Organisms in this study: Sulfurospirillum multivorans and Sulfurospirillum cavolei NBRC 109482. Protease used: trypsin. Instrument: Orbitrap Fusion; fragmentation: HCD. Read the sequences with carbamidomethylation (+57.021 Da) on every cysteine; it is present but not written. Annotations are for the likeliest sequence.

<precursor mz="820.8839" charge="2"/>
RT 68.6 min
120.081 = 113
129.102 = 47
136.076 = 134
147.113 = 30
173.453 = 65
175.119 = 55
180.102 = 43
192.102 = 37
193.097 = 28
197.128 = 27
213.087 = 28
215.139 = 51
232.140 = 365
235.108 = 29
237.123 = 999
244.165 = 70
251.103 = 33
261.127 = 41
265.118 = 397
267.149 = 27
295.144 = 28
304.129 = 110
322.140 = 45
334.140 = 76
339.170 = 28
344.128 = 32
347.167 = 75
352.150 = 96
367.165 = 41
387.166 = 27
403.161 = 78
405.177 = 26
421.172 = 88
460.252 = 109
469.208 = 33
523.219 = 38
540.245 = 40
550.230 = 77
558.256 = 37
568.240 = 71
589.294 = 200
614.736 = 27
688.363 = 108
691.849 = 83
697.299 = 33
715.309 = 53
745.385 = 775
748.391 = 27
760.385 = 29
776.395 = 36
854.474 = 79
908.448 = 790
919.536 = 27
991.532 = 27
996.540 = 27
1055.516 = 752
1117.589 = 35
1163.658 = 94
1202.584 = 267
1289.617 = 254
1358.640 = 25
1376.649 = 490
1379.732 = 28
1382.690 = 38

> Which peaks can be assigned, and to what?
175.12 -> y1 +R, 232.14 -> y2 +G, 347.17 -> y3 +D, 460.25 -> y4 +L, 589.29 -> y5 +E, 688.36 -> y6 +V, 745.39 -> y7 +G, 908.45 -> y8 +Y, 1055.52 -> y9 +F, 1202.58 -> y10 +F, 1289.62 -> y11 +S, 1376.65 -> y12 +S, 265.12 -> b2 +TY, 352.15 -> b3 +S, 1358.64 -> y12-H2O, 334.14 -> b3-H2O, 421.17 -> b4-H2O, 568.24 -> b5-H2O, 715.31 -> b6-H2O, 237.12 -> a2, 235.11 -> int SF, 251.10 -> int YS, 267.15 -> int FF-CO, 295.14 -> int FF, 304.13 -> int SSF-H2O, 322.14 -> int SSF, 469.21 -> int SSFF, 120.08 -> immonium F, 136.08 -> immonium Y

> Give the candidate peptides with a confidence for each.
TYSSFFYGVELDGR
Posterior probability: 99%

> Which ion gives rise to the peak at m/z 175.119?
At m/z 175.119: y1, corresponding to the last residue (R), charge 1+.

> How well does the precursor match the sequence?
That is an error of +0.9 ppm, since the calculated m/z is 820.8832.

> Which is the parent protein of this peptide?
Serine hydroxymethyltransferase (glyA1, A0AA86ALX2, Sulfurospirillum multivorans), residues 135 to 148 (shared; other genes: 1).

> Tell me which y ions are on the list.
y1, y2, y3, y4, y5, y6, y7, y8, y9, y10, y11 and y12.